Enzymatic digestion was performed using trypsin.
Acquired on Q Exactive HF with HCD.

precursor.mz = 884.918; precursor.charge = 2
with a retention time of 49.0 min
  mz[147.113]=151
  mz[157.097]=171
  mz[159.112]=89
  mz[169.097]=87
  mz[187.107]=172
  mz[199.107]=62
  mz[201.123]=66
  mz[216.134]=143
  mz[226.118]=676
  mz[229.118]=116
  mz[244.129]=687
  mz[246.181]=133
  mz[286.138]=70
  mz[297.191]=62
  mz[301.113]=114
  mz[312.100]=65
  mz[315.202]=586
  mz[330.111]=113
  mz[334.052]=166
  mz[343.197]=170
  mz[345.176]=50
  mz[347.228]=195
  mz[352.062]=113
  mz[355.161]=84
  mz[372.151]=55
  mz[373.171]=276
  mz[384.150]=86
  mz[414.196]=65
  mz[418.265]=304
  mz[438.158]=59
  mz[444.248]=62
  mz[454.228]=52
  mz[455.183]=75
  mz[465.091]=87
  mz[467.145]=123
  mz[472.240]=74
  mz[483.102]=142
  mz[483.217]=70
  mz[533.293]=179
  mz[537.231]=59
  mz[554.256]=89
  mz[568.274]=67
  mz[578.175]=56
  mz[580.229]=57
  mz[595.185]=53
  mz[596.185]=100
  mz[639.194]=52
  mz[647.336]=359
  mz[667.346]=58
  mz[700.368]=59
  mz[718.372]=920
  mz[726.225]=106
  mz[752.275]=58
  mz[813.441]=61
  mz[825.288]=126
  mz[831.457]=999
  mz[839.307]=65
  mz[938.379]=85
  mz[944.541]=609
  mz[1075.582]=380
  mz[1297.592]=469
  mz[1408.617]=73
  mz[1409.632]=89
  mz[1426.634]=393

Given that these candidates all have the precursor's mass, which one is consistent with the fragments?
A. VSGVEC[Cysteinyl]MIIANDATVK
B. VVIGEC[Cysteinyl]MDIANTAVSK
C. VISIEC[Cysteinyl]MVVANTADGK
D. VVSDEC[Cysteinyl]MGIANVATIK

Chosen: A (VSGVEC[Cysteinyl]MIIANDATVK). Totals of matched b and y ions: 18 for A, 1 for B, 1 for C and 2 for D.

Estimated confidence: 0.90
Fragment ions: y1+ at 147.113; internal-GV at 157.097; a2+ at 159.112; b2-H2O+ at 169.097; b2+ at 187.107; internal-TV at 201.123; a3+ at 216.134; b3-H2O+ at 226.118; internal-VE at 229.118; b3+ at 244.129; y2+ at 246.181; internal-GVE at 286.138; internal-AND at 301.113; a4+ at 315.202; internal-EC[Cysteinyl]-H2O at 334.052; b4+ at 343.197; y3+ at 347.228; internal-EC[Cysteinyl] at 352.062; internal-ANDA at 372.151; internal-SGVE at 373.171; internal-IAND at 414.196; y4+ at 418.265; a5+ at 444.248; b5-H2O+ at 454.228; internal-EC[Cysteinyl]M-H2O at 465.091; internal-C[Cysteinyl]MI at 467.145; b5+ at 472.240; internal-EC[Cysteinyl]M at 483.102; y5+ at 533.293; internal-C[Cysteinyl]MII at 580.229; internal-EC[Cysteinyl]MI at 596.185; y6+ at 647.336; y7-H2O+ at 700.368; y7+ at 718.372; y8-H2O+ at 813.441; b7+ at 825.288; y8+ at 831.457; b8+ at 938.379; y9+ at 944.541; y10+ at 1075.582; y11+ at 1297.592; y12-H2O+ at 1408.617; y12-H2O+ 13C at 1409.632; y12+ at 1426.634